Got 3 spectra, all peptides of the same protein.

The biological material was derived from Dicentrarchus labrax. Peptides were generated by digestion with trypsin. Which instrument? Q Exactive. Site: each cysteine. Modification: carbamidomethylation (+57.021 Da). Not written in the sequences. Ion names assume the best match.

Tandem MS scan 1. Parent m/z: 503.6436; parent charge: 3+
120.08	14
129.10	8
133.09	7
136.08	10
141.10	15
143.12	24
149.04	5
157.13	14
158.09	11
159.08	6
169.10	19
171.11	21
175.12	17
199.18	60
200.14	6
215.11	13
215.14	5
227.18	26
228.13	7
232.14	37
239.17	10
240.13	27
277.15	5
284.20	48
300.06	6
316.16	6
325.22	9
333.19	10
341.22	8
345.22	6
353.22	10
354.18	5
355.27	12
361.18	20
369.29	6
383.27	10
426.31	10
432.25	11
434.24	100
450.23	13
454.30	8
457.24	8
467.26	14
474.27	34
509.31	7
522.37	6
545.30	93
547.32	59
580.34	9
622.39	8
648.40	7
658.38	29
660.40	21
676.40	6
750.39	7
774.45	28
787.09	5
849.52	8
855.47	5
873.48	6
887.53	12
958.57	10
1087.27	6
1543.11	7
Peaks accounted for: 175.12 is y1 | 232.14 is y2 | 333.19 is y3 | 434.24 is y4 | 547.32 is y5 | 660.40 is y6 | 774.45 is y7 | 887.53 is y8 | 958.57 is y9 | 227.18 is b2 | 284.20 is b3 | 383.27 is b4 | 622.39 is b7 | 849.52 is b9 | 158.09 is y1-17 | 215.11 is y2-17 | 316.16 is y3-17 | 199.18 is a2 | 355.27 is a4 | 141.10 is int PA-28 | 143.12 is int IG-28 | 159.08 is int TG | 169.10 is int PA | 171.11 is int IG | 200.14 is int LN-28 | 215.14 is int IT | 228.13 is int LN | 240.13 is int PAA | 341.22 is int LNL | 353.22 is int PAAL | 454.30 is int LNLI | 467.26 is int PAALN | 580.34 is int PAALNL
Possible peptides:
1. LIGVPAALNLITTGR: 0.99

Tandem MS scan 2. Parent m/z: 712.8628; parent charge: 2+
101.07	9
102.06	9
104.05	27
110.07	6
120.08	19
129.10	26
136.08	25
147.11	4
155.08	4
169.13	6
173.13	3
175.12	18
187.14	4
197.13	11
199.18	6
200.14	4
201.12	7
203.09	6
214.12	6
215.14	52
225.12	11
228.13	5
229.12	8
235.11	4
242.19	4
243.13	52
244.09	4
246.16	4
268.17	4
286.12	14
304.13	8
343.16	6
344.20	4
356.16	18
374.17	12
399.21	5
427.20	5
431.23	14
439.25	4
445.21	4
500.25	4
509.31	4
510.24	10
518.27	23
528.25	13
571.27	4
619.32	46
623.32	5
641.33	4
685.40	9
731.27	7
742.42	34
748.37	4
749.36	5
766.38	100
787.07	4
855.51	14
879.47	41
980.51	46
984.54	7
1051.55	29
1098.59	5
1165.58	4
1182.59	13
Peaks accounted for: 175.12 is y1 | 246.16 is y2 | 431.23 is y4 | 518.27 is y5 | 619.32 is y6 | 766.38 is y7 | 879.47 is y8 | 980.51 is y9 | 1051.55 is y10 | 1182.59 is y11 | 243.13 is b2 | 374.17 is b3 | 445.21 is b4 | 500.25 is y5-18 | 748.37 is y7-18 | 749.36 is y7-17 | 225.12 is b2-18 | 356.16 is b3-18 | 427.20 is b4-18 | 528.25 is b5-18 | 641.33 is b6-18 | 102.06 is a1 | 215.14 is a2 | 203.09 is int MA | 286.12 is int MAT-18 | 304.13 is int MAT | 101.07 is imm. Q | 104.05 is imm. M | 120.08 is imm. F
Possible peptides:
1. ELMATLFTSGQAR: 0.99
Further peaks fit a co-eluting peptide: IDVNEIGPQALTR [z=2] - 229.12 is b2 | 571.27 is b5 | 685.40 is y6 | 742.42 is y7 | 855.51 is y8 | 1098.59 is y10

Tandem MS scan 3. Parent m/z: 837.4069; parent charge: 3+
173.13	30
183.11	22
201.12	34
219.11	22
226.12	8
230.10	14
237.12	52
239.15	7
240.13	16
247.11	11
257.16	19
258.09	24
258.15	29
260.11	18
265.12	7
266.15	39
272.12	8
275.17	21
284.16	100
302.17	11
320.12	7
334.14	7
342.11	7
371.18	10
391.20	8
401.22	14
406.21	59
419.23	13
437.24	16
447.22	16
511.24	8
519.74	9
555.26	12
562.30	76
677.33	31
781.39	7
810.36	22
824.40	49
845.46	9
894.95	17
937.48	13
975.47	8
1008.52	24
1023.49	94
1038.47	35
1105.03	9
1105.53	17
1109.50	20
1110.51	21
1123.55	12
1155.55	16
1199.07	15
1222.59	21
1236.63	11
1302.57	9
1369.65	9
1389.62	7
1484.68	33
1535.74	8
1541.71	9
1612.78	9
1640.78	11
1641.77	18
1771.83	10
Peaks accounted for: 275.17 is y2 | 406.21 is y3 | 562.30 is y5 | 677.33 is y6 | 824.40 is y7 | 937.48 is y8 | 1008.52 is y9 | 1123.55 is y10 | 1236.63 is y11 | 1535.74 is y14 | 894.95 is y16^2 | 1023.49 is y18^2 | 1105.03 is y19^2 | 1155.55 is y20^2 | 1199.07 is y21^2 | 201.12 is b2 | 302.17 is b3 | 975.47 is b8 | 257.16 is y2-18 | 258.15 is y2-17 | 1105.53 is y10-18 | 183.11 is b2-18 | 284.16 is b3-18 | 447.22 is b4-18 | 1369.65 is b12-18 | 1484.68 is b13-18 | 173.13 is a2 | 230.10 is int PC-28 | 237.12 is int TY-28 | 247.11 is int TY-18 | 258.09 is int PC | 260.11 is int MQ | 265.12 is int TY | 272.12 is int DGV | 320.12 is int FDG | 511.24 is int PCPR
Possible peptides:
1. ISTYPCPRPSDLDALFDGVMQK: 0.99

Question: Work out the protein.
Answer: Peroxisomal bifunctional enzyme (ehhadh, A0A8C4NT06).

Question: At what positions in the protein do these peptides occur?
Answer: LIGVPAALNLITTGR (141-155), ISTYPCPRPSDLDALFDGVMQK (197-218), ELMATLFTSGQAR (253-265).

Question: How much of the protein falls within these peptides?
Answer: They account for 50 of the protein's 719 residues (7%).